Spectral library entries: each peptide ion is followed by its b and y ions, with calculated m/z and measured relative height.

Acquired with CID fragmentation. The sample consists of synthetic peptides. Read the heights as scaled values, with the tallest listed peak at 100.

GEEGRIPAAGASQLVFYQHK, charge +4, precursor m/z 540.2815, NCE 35
187.071 36 b2
192.436 1 y4^3+
206.619 1 y3^2+
241.459 1 y5^3+
265.122 1 b5^2+
274.482 1 y6^3+
284.172 2 y2
288.150 1 y4^2+
312.176 1 y7^3+
316.114 8 b3
321.664 13 b6^2+
361.685 8 y5^2+
370.190 24 b7^2+
373.135 2 b4
383.873 2 y9^3+
405.709 46 b8^2+
407.552 2 y10^3+
411.219 4 y6^2+
412.230 3 y3
426.559 4 y11^3+
450.238 31 y12^3+
467.761 6 y7^2+
469.738 7 b10^2+
505.257 9 b11^2+
531.790 65 y8^2+
548.773 2 b12^2+
575.294 21 y4
575.306 21 y9^2+
610.825 6 y10^2+
612.802 4 b13^2+
642.321 49 b6
658.018 3 y18^3+
669.344 6 b14^2+
671.338 8 b19^3+
674.854 100 y12^2+
710.373 29 y13^2+
718.878 3 b15^2+
722.362 14 y5
739.373 1 b7
758.899 76 y14^2+
792.412 3 b16^2+
810.410 7 b8
815.441 1 y15^2+
821.430 6 y6
873.944 1 b17^2+
881.448 2 b9
893.492 1 y16^2+
934.515 2 y7
938.469 1 b10
1009.506 1 b11
1149.605 1 y9
1277.664 1 y11

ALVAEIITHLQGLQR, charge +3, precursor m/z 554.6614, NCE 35
175.119 1 y1
185.128 9 b2
208.634 1 y3^2+
237.145 1 y4^2+
284.197 9 b3
301.174 1 y5^2+
303.178 1 y2
355.234 4 b4
357.716 2 y6^2+
416.262 1 y3
426.246 12 y7^2+
473.283 15 y4
474.779 6 b9^2+
476.770 7 y8^2+
484.277 5 b5
531.321 3 b10^2+
533.312 14 y9^2+
589.854 15 y10^2+
595.351 10 b11^2+
597.361 4 b6
601.342 4 y5
623.861 3 b12^2+
654.375 26 y11^2+
680.403 2 b13^2+
689.894 42 y12^2+
710.445 4 b7
714.426 2 y6
739.428 100 y13^2+
744.433 2 b14^2+
795.970 1 y14^2+
811.492 3 b8
851.485 1 y7
948.551 7 b9
952.532 1 y8
1061.635 1 b10
1065.616 1 y9
1189.694 1 b11
1246.715 1 b12

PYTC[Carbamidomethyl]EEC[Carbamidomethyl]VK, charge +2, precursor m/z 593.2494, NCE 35
246.181 2 y2
261.123 18 b2
268.131 1 y4^2+
362.171 8 b3
406.212 7 y3
463.191 3 y7^2+
522.202 2 b4
535.254 13 y4
544.723 5 y8^2+
651.244 4 b5
664.297 9 y5
780.287 4 b6
824.328 26 y6
925.375 100 y7
940.318 3 b7
1039.386 6 b8
1088.439 16 y8

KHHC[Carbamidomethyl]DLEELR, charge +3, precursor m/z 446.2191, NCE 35
175.119 6 y1
202.114 2 b3^2+
209.126 1 y3^2+
266.161 8 b2
273.648 4 y4^2+
282.129 4 b4^2+
288.203 47 y2
339.642 29 b5^2+
387.703 17 y6^2+
396.185 23 b6^2+
403.220 15 b3
417.246 33 y3
460.706 15 b7^2+
467.719 17 y7^2+
525.227 27 b8^2+
536.248 38 y8^2+
546.288 55 y4
563.251 2 b4
581.769 4 b9^2+
604.777 100 y9^2+
659.372 33 y5
678.278 4 b5
774.399 11 y6
791.362 1 b6
920.404 1 b7
934.430 7 y7
1049.447 1 b8
1071.489 1 y8

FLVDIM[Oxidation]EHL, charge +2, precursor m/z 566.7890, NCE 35
261.160 46 b2
269.161 1 y2
273.123 1 y4^2+
329.665 1 y5^2+
360.228 10 b3
387.179 1 y6^2+
398.203 2 y3
436.713 16 y7^2+
475.255 7 b4
493.255 4 y8^2+
501.242 14 b8^2+
545.239 13 y4
588.339 4 b5
658.323 10 y5
735.375 2 b6
773.350 52 y6
864.417 1 b7
872.418 100 y7
985.502 2 y8
1001.476 1 b8

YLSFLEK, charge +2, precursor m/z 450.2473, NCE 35
147.113 1 y1
268.658 1 y4^2+
276.155 1 y2
277.155 28 b2
364.187 2 b3
368.716 1 y6^2+
389.239 1 y3
511.255 1 b4
536.308 3 y4
623.340 100 y5
624.339 26 b5
736.424 6 y6
753.382 1 b6

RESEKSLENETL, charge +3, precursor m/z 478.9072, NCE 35
187.095 3 b3^2+
233.150 5 y2
286.151 4 b2
315.664 1 b5^2+
359.180 1 b6^2+
362.192 1 y3
373.183 1 b3
415.722 2 b7^2+
467.248 35 y8^2+
480.243 1 b8^2+
502.226 1 b4
537.265 1 b9^2+
575.285 1 y10^2+
601.786 16 b10^2+
605.278 1 y5
630.321 1 b5
639.807 1 y11^2+
652.310 100 b11^2+
718.362 1 y6
805.394 1 y7
830.437 1 b7
933.489 1 y8
959.479 1 b8
1073.522 1 b9
1202.565 1 b10

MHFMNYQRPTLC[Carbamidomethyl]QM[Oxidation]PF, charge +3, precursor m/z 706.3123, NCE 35
263.139 100 y2
269.107 4 b2
274.111 1 b4^2+
410.174 11 y3
412.665 1 b6^2+
416.175 2 b3
476.694 2 b7^2+
538.233 8 y4
547.216 3 b4
554.744 28 b8^2+
583.278 4 y9^2+
603.271 2 b9^2+
647.308 3 y10^2+
653.795 16 b10^2+
661.258 8 b5
698.264 20 y5
728.839 1 y11^2+
785.861 1 y12^2+
790.352 30 b12^2+
811.348 6 y6
824.322 2 b6
851.381 1 y13^2+
854.381 75 b13^2+
912.395 2 y7
924.915 6 y14^2+
952.380 8 b7
976.425 2 b15^2+
993.445 3 y15^2+
1009.448 15 y8
1108.482 4 b8
1165.549 1 y9
1205.534 1 b9
1293.608 1 y10
1306.582 1 b10
1419.666 1 b11
1579.697 1 b12

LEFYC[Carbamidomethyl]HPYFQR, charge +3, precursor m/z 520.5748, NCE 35
152.092 1 y2^2+
175.119 1 y1
243.134 25 b2
303.178 1 y2
307.158 1 y4^2+
355.685 5 y5^2+
390.202 3 b3
424.214 3 y6^2+
425.681 1 b6^2+
450.246 1 y3
474.208 1 b7^2+
504.229 8 y7^2+
553.266 1 b4
585.761 19 y8^2+
613.309 1 y4
659.295 100 y9^2+
693.303 1 b10^2+
710.362 2 y5
713.296 1 b5
723.817 21 y10^2+
847.421 1 y6
850.355 1 b6
1007.452 1 y7

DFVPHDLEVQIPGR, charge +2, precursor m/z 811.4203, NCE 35
232.140 1 y2
263.103 2 b2
329.193 9 y3
362.171 1 b3
442.277 4 y4
456.269 2 y8^2+
459.224 1 b4
477.222 1 b8^2+
570.336 5 y5
582.312 8 y10^2+
590.785 1 b10^2+
596.283 2 b5
630.838 100 y11^2+
669.404 6 y6
680.373 5 y12^2+
695.854 2 b12^2+
711.310 3 b6
724.364 1 b13^2+
753.907 9 y13^2+
798.447 5 y7
824.394 2 b7
911.531 5 y8
953.436 2 b8
1026.558 15 y9
1052.505 3 b9
1163.617 3 y10
1180.563 3 b10
1260.670 14 y11
1293.647 9 b11
1359.738 1 y12
1390.700 1 b12
1447.722 2 b13

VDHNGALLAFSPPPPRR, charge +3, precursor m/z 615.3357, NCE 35
175.119 1 y1
215.103 3 b2
262.117 3 b5^2+
263.166 3 y4^2+
297.635 3 b6^2+
311.693 4 y5^2+
331.220 3 y2
352.162 12 b3
354.177 2 b7^2+
360.219 27 y6^2+
403.735 8 y7^2+
428.273 6 y3
446.238 6 b9^2+
466.204 23 b4
477.269 8 y8^2+
512.788 18 y9^2+
519.772 4 b10^2+
523.226 17 b5
525.326 13 y4
563.288 12 b11^2+
569.330 16 y10^2+
594.263 23 b6
622.378 7 y5
625.872 7 y11^2+
660.341 8 b13^2+
661.391 18 y12^2+
689.901 67 y13^2+
707.347 11 b7
708.867 9 b14^2+
719.431 17 y6
746.923 100 y14^2+
757.394 9 b15^2+
806.463 25 y7
815.452 41 y15^2+
820.431 8 b8
835.444 12 b16^2+
872.966 12 y16^2+
891.468 5 b9
953.532 2 y8
1024.569 1 y9
1038.537 3 b10
1125.569 4 b11
1137.653 1 y10
1222.621 1 b12
1319.674 1 b13
1378.795 1 y13